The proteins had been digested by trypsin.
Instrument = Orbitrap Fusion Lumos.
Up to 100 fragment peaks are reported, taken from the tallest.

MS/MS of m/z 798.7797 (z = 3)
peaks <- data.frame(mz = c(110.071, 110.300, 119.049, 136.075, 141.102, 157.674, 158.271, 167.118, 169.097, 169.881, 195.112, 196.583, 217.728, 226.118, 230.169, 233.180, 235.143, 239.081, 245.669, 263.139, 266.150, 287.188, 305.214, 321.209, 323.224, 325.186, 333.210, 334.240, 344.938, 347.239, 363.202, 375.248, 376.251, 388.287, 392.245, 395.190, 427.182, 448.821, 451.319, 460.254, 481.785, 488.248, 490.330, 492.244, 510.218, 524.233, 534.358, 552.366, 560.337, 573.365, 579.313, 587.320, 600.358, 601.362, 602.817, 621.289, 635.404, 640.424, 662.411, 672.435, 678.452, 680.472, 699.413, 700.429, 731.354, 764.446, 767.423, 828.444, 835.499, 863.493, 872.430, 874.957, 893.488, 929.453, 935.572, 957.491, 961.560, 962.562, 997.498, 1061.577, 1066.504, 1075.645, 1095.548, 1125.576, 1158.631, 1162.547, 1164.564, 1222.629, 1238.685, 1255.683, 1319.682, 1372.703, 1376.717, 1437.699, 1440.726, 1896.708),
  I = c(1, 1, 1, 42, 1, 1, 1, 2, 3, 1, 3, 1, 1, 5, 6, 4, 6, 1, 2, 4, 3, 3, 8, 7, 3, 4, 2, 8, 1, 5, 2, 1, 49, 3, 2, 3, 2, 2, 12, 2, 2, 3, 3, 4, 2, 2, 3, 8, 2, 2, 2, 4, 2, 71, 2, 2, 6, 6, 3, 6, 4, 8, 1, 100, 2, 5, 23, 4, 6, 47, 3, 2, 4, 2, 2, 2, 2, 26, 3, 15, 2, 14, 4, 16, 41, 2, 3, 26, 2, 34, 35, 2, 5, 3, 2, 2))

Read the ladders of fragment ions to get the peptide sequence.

Precursor at m/z 798.7797 and 3+, hence neutral mass 2393.317 Da.

We read the y series from the C-terminus, starting from water plus a proton (19.018):
y1 451.319: +432.301 = K(+304.21)
y2 552.366: +101.047 = T
y4 828.444: +276.078 = maybe E + M(+15.99); order not shown
y5 957.491: +129.047 = E
y7 1125.576: +168.085 = maybe A + P; order not shown
y8 1222.629: +97.053 = P
y9 1319.682: +97.053 = P
Subtract the last y ion from the whole peptide (MH+): 1074.64 = a stretch of undetermined residues

In the b series, reading runs from the N-terminus and begins at a proton (1.007):
b1 376.251: +375.244 = A with the terminal +304.21
b3 601.362: +225.111 = maybe P + Q; order not shown
b4 700.429: +99.067 = V
b5 863.493: +163.064 = Y
b6 962.562: +99.069 = V
b7 1075.645: +113.083 = L/I

What the steps support is (+304.21)-A<225.111>VYVLPP<168.085>E<276.078>TK(+304.21); they leave the rest open. L is written for L/I.

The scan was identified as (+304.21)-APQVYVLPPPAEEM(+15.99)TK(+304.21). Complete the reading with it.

PQ accounts for the 225.111 gap (calc. 225.111).
PA accounts for the 168.085 gap (calc. 168.090).
EM(+15.99) accounts for the 276.078 gap (calc. 276.078).
Peptide mass: 2393.316 Da (calculated).

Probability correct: 99%
Peak annotations:
b4 700.429
b3 601.362
b1 376.251
b5 863.493
imm. Y 136.075
y8-CH4SO 1158.631
y9 1319.682
y9-CH4SO 1255.683
y8 1222.629
b6 962.562
y7 1125.576
y7-CH4SO 1061.577
b7 1075.645
y1 451.319
y2 552.366
intact tag 305.214
a5 835.499
a4 672.435
y3-CH4SO 635.404
internal VY-CO 235.143
y4-CH4SO 764.446
internal PQ 226.118
y5-CH4SO 893.488
internal PQV 325.186
internal VY 263.139
y4 828.444
internal PQVYV 587.320
internal PPPAE 492.244
internal PP 195.112
internal PA 169.097
internal PPAE 395.190
y2-H2O 534.358
internal PPA 266.150
internal PQVY 488.248
internal PPPA 363.202
internal PPAEE 524.233
a3 573.365
y5 957.491
internal PP-CO 167.118
internal PPPAEE 621.289
y8-H2O++ 602.817
internal PAEE 427.182
internal PA-CO 141.102